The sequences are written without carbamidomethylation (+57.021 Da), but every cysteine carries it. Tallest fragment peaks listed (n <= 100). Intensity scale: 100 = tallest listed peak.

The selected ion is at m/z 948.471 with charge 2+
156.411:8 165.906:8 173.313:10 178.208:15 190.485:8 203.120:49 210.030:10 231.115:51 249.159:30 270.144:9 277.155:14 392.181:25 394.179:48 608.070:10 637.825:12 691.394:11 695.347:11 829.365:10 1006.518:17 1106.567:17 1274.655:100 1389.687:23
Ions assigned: 691.394: y7 | 1106.567: y11 | 1274.655: y13 | 637.825: y13²⁺ | 1389.687: y14 | 695.347: y14²⁺ | 231.115: b2 | 394.179: b3 | 203.120: a2 | 249.159: internal YI-CO | 270.144: internal PAT | 277.155: internal YI | 392.181: internal YID
Top candidate: MVYIDPATGQETGSSVIK [probable, 90%]
Mods: none | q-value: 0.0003 | Precursor neutral mass: 1894.927 Da | Stretches of unproven order: M1-V2, P6-A7, T8-E11, T12-K18

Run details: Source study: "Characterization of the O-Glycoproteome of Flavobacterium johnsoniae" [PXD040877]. Sample: Flavobacterium johnsoniae UW101. Digestion was done with trypsin. The instrument in this experiment was Orbitrap Fusion Lumos.